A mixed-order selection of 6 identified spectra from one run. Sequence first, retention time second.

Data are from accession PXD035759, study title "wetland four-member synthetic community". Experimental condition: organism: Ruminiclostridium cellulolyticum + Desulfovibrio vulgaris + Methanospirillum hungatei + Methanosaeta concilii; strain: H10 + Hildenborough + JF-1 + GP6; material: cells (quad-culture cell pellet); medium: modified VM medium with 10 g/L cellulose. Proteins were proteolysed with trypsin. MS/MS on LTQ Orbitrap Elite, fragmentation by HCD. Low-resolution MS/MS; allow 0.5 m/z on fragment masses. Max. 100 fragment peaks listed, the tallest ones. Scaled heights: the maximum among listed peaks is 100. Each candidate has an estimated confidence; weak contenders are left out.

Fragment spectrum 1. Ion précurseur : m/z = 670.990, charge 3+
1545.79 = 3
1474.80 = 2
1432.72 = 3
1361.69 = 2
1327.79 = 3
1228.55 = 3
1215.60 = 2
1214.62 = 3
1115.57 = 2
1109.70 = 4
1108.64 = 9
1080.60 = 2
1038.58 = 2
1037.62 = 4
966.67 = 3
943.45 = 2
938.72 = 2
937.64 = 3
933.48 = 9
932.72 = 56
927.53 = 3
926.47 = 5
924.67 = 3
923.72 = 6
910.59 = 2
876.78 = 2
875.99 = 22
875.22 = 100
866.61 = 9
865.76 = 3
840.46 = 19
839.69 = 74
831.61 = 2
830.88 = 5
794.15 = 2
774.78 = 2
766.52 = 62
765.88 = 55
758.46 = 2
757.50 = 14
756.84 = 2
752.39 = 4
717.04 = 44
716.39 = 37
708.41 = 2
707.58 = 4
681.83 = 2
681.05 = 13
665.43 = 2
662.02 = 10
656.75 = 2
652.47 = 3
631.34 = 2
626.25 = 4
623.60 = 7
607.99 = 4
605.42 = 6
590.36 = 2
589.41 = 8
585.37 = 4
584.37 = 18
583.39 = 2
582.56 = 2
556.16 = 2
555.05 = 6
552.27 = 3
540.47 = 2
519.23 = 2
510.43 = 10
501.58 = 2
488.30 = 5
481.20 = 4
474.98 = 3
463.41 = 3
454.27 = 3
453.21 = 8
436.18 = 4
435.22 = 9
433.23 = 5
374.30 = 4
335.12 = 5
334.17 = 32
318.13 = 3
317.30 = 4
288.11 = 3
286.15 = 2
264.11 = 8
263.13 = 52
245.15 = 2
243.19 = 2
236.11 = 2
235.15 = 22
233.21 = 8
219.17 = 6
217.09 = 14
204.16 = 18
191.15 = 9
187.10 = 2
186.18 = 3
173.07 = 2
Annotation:
204.16 → y2
317.30 → y3
374.30 → y4
488.30 → y5
589.41 → y6
752.39 → y7
926.47 → y9
681.05 → y12++
716.39 → y13++
765.88 → y14++
875.22 → y16++
932.72 → y17++
263.13 → b2
334.17 → b3
481.20 → b4
186.18 → y2-H2O
235.15 → a2
839.69 → y15++ or y8
590.36 → y6 13C
927.53 → y9 13C
Suggested sequence: FDAFVADRYSSYTNGIGK
Probability correct: 99%
Eluted at 40.6 min

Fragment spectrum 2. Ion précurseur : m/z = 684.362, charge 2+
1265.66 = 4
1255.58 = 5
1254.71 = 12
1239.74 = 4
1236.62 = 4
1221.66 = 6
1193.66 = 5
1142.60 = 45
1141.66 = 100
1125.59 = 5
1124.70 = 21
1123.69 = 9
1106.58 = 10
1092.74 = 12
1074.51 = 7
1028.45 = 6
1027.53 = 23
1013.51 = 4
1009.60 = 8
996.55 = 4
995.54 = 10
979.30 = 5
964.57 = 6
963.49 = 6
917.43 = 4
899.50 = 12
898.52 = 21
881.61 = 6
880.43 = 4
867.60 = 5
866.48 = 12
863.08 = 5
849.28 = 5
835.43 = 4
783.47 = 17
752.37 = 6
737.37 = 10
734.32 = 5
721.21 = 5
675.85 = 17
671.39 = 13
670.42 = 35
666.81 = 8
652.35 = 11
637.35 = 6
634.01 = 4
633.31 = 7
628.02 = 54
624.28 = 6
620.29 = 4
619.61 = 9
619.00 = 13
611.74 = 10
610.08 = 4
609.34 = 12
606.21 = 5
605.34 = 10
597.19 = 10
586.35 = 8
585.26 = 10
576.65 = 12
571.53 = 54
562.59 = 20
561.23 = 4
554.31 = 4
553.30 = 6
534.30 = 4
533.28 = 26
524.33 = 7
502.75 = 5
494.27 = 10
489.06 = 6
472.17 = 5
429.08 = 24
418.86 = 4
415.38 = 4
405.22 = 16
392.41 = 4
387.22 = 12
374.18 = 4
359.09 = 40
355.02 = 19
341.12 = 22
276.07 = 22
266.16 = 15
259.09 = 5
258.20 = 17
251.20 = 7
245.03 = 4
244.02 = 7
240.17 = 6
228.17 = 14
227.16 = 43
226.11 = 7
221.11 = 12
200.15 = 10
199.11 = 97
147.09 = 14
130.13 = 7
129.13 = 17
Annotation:
147.09 → y1
276.07 → y2
405.22 → y3
533.28 → y4
670.42 → y5
783.47 → y6
392.41 → y6++
898.52 → y7
1027.53 → y8
1141.66 → y9
571.53 → y9++
1254.71 → y10
628.02 → y10++
227.16 → b2
341.12 → b3
585.26 → b5
835.43 → b7
963.49 → b8
1092.74 → b9
1221.66 → b10
129.13 → y1-H2O
258.20 → y2-H2O
387.22 → y3-H2O
652.35 → y5-H2O
880.43 → y7-H2O
1009.60 → y8-H2O
1236.62 → y10-H2O
619.00 → y10-H2O++
1074.51 → b9-H2O
199.11 → a2
1193.66 → a10
534.30 → y4 13C
671.39 → y5 13C
899.50 → y7 13C
1028.45 → y8 13C
1142.60 → y9 13C
1255.58 → y10 13C
Suggested sequence: IINEDIHKEEK
Probability correct: 99%
Eluted at 12.4 min

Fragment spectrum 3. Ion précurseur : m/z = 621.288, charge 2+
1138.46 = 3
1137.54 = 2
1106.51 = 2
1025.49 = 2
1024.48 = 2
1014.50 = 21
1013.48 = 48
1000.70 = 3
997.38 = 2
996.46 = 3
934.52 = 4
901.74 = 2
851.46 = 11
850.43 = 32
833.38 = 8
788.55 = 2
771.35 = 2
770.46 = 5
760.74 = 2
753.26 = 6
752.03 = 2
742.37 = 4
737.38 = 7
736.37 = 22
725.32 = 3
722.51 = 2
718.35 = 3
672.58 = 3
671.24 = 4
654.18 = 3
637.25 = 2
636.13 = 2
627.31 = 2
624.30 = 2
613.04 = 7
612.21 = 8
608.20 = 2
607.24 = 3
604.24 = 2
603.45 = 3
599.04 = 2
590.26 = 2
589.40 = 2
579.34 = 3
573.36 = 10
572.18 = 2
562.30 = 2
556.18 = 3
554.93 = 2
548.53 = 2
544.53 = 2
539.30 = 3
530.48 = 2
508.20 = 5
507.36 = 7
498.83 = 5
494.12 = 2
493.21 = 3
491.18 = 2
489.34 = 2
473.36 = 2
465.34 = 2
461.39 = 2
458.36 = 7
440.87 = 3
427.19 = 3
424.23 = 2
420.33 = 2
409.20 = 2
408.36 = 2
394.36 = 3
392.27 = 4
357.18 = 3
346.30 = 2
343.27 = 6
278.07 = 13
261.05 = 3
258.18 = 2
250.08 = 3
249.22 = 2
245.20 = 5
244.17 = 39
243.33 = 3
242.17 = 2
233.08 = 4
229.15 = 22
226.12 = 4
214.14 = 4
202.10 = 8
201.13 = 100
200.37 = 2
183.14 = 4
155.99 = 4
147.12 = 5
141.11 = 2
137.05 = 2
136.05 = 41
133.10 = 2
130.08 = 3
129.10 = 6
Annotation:
147.12 → y1
244.17 → y2
343.27 → y3
458.36 → y4
573.36 → y5
736.37 → y6
850.43 → y7
1013.48 → y8
229.15 → b2
392.27 → b3
129.10 → y1-H2O
278.07 → y5-H2O++
718.35 → y6-H2O
833.38 → y7-NH3
996.46 → y8-NH3
489.34 → b4-NH3
201.13 → a2
136.05 → imm(Y)
737.38 → y6 13C
851.46 → y7 13C
997.38 → y8-NH3 13C
1014.50 → y8 13C
Suggested sequence: DIYNYDDVPK
Probability correct: 99%
Eluted at 29.9 min

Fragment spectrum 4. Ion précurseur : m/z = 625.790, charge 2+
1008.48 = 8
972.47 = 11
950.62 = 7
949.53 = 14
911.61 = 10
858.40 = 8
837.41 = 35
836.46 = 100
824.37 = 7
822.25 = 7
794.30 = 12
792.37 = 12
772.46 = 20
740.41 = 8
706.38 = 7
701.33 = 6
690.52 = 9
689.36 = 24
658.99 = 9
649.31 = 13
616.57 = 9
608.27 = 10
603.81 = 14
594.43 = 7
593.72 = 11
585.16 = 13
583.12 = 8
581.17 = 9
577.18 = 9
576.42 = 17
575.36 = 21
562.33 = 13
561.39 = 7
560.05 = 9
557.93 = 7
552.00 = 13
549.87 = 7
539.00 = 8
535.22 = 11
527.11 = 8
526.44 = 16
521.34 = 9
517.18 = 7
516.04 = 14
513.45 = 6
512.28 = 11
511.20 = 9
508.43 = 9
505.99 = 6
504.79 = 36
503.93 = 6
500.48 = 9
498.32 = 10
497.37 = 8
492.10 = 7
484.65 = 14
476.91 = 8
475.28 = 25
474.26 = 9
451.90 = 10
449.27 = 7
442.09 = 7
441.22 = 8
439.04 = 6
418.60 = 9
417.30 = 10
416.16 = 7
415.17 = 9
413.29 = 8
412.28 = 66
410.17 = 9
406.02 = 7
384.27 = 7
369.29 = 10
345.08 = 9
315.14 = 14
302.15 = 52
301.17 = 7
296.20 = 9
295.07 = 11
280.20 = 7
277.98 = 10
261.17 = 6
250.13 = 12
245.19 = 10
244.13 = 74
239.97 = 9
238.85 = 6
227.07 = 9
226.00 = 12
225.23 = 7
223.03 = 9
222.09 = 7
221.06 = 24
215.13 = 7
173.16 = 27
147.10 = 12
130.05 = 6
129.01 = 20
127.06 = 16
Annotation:
147.10 → y1
244.13 → y2
315.14 → y3
412.28 → y4
575.36 → y5
689.36 → y6
836.46 → y7
949.53 → y8
475.28 → y8++
173.16 → b2
302.15 → b3
415.17 → b4
562.33 → b5
822.25 → b7-NH3
413.29 → y4 13C
690.52 → y6 13C
837.41 → y7 13C
950.62 → y8 13C
Suggested sequence: GDEIM[Oxidation]NYPAPK
Probability correct: 99%
Eluted at 17.0 min

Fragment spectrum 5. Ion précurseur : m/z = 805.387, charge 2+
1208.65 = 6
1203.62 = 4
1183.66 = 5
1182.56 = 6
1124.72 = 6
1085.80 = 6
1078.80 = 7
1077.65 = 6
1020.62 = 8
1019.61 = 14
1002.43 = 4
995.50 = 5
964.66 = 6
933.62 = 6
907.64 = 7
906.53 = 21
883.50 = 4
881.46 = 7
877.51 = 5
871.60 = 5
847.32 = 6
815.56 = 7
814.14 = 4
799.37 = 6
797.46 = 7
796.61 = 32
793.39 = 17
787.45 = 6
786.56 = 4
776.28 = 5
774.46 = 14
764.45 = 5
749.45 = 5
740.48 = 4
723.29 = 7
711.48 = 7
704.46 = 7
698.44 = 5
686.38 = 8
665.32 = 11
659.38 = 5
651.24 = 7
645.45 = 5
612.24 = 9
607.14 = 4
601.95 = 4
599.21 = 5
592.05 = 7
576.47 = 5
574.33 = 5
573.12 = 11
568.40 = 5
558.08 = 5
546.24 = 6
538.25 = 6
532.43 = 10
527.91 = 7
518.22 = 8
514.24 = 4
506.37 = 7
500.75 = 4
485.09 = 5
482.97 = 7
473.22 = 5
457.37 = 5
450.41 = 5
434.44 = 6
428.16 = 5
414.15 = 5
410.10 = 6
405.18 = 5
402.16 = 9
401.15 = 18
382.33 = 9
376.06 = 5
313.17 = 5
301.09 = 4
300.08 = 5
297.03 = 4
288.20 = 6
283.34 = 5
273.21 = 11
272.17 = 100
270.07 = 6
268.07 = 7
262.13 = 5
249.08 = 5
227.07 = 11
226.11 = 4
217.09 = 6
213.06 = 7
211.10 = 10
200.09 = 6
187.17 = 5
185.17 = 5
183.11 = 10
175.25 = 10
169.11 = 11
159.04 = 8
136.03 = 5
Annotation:
175.25 → y1
272.17 → y2
518.22 → y4
665.32 → y5
793.39 → y6
906.53 → y7
1019.61 → y8
1182.56 → y9
159.04 → b2
313.17 → b4
428.16 → b5
704.46 → b7
410.10 → b5-H2O
573.12 → b6-H2O
686.38 → b7-H2O
799.37 → b8-H2O
796.61 → p-H2O++
136.03 → imm(Y)
907.64 → y7 13C
1020.62 → y8 13C
1183.66 → y9 13C
Suggested sequence: TGGPDYLLQFMDPR
Probability correct: 99%
Eluted at 51.4 min

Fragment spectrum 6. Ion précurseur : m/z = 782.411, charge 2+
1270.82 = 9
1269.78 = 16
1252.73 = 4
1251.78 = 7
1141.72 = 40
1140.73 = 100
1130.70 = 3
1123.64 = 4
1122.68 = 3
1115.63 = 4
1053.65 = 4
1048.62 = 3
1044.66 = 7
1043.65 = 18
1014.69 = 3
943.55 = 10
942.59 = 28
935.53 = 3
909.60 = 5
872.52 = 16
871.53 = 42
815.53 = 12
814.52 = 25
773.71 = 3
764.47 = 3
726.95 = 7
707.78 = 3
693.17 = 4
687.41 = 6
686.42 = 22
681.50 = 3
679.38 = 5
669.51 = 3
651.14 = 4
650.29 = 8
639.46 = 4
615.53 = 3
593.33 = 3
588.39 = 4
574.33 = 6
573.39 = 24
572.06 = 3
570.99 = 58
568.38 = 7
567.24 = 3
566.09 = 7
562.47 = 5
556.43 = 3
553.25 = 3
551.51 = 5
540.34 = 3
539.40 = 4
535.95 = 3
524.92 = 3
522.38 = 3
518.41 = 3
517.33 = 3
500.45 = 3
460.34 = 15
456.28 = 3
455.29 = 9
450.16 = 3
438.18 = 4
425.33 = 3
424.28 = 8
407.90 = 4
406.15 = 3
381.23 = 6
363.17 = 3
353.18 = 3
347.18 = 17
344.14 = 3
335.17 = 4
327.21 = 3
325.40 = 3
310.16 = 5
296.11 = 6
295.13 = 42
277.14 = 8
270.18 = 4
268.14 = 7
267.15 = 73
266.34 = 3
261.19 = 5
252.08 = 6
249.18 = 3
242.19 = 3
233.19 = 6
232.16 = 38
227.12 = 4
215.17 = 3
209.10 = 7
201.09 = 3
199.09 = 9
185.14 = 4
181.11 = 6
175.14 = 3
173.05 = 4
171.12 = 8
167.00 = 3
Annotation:
175.14 → y1
232.16 → y2
347.18 → y3
460.34 → y4
573.39 → y5
686.42 → y6
814.52 → y7
871.53 → y8
942.59 → y9
1043.65 → y10
1140.73 → y11
570.99 → y11++
1269.78 → y12
295.13 → b2
424.28 → b3
215.17 → y2-NH3
556.43 → y5-NH3
669.51 → y6-NH3
1122.68 → y11-H2O
1123.64 → y11-NH3
1251.78 → y12-H2O
277.14 → b2-H2O
406.15 → b3-H2O
267.15 → a2
425.33 → b3 13C
574.33 → y5 13C
687.41 → y6 13C
815.53 → y7 13C
872.52 → y8 13C
943.55 → y9 13C
1044.66 → y10 13C
1141.72 → y11 13C
1270.82 → y12 13C
Suggested sequence: FFEPTAGQILIDGR
Probability correct: 99%
Eluted at 45.5 min